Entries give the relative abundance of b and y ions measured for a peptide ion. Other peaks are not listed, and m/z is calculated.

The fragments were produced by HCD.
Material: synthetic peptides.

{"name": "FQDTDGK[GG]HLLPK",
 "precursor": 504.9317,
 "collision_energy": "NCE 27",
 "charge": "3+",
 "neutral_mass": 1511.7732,
 "data": [[147.113, 4, "y_1"], [244.166, 40, "y_2"], [276.134, 23, "b_2"], [304.200, 2, "y_5^2"], [357.250, 7, "y_3"], [391.161, 4, "b_3"], [453.780, 15, "y_7^2"], [470.334, 4, "y_4"], [511.293, 6, "y_8^2"], [522.231, 1, "b_8^2"], [561.817, 15, "y_9^2"], [578.773, 2, "b_9^2"], [607.236, 1, "b_5"], [607.393, 6, "y_5"], [619.330, 100, "y_10^2"], [635.315, 5, "b_10^2"], [683.360, 19, "y_11^2"], [906.552, 2, "y_7"], [1021.579, 2, "y_8"]]}

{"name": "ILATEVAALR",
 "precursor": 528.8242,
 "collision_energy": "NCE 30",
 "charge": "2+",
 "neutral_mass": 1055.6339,
 "data": [[227.175, 43, "b_2"], [288.203, 2, "y_2"], [298.213, 9, "b_3"], [329.698, 1, "y_6^2"], [359.240, 5, "y_3"], [380.222, 3, "y_7^2"], [399.260, 2, "b_4"], [430.277, 13, "y_4"], [529.346, 49, "y_5"], [658.388, 18, "y_6"], [759.436, 33, "y_7"], [830.473, 100, "y_8"], [943.557, 16, "y_9"]]}

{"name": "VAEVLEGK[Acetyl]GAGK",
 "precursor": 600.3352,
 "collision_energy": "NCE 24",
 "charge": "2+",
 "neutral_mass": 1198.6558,
 "data": [[147.113, 3, "y_1"], [171.113, 39, "b_2"], [204.134, 17, "y_2"], [275.171, 4, "y_3"], [300.155, 57, "b_3"], [332.193, 18, "y_4"], [399.224, 32, "b_4"], [401.227, 6, "y_8^2"], [450.761, 3, "y_9^2"], [502.298, 5, "y_5"], [512.308, 17, "b_5"], [515.282, 20, "y_10^2"], [550.801, 7, "y_11^2"], [559.320, 58, "y_6"], [641.350, 13, "b_6"], [688.362, 71, "y_7"], [698.372, 2, "b_7"], [801.446, 100, "y_8"], [868.477, 7, "b_8"], [900.515, 43, "y_9"], [925.499, 3, "b_9"], [996.536, 8, "b_10"], [1029.557, 36, "y_10"], [1053.557, 2, "b_11"], [1100.595, 13, "y_11"]]}

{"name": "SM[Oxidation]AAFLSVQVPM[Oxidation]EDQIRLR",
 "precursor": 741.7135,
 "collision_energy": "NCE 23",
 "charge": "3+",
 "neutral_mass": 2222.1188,
 "data": [[235.075, 49, "b_2"], [306.112, 43, "b_3"], [377.149, 46, "b_4"], [524.217, 20, "b_5"], [587.306, 17, "y_9^2"], [636.840, 11, "y_10^2"], [637.301, 17, "b_6"], [700.869, 29, "y_11^2"], [724.333, 6, "b_7"], [750.404, 26, "y_12^2"], [793.920, 94, "y_13^2"], [850.462, 83, "y_14^2"], [923.996, 100, "y_15^2"], [959.514, 49, "y_16^2"], [995.033, 100, "y_17^2"]]}